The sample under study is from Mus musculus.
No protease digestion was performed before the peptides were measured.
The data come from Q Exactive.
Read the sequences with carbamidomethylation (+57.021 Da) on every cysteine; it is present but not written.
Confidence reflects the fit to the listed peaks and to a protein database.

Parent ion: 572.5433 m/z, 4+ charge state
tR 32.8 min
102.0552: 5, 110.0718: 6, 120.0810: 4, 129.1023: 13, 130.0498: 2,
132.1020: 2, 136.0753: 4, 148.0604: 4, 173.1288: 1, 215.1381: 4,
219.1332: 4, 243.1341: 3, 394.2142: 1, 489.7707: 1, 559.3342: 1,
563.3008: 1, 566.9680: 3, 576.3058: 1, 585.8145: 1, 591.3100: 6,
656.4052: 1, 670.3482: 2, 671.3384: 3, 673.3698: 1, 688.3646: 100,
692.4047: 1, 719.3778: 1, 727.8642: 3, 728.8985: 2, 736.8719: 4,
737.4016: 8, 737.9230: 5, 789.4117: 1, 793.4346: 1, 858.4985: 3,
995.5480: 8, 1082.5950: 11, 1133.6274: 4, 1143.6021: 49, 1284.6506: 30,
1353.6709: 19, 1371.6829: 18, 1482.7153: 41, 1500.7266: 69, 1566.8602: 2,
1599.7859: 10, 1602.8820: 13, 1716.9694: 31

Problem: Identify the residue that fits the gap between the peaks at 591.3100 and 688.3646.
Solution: Subtraction gives 97.0546, which matches the residue mass of proline (P) (97.0528).

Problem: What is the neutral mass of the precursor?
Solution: Subtract 1.00728 from the m/z and multiply the result by 4: 2286.144 Da.

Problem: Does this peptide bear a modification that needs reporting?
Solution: No reportable modification.

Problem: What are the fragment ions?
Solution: y1 (148.0604), y5 (591.3100), y6 (688.3646), y7 2+ (394.2142), b6 (656.4052), b8 (858.4985), b9 (995.5480), b10 (1082.5950), b12 (1284.6506), b13 (1371.6829), b14 (1500.7266), b15 (1599.7859), y1-H2O (130.0498), y6-H2O (670.3482), y6-NH3 (671.3384), b9-NH3 2+ (489.7707), b11-H2O 2+ (576.3058), b13-H2O (1353.6709), b14-H2O (1482.7153), E immonium (102.0552), H immonium (110.0718)

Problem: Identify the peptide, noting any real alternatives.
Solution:
#1 LRVSTVTTHSSDSEVPSRVTE 99%

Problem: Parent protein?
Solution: Clusterin (Clu, Q06890), residues 383 to 403.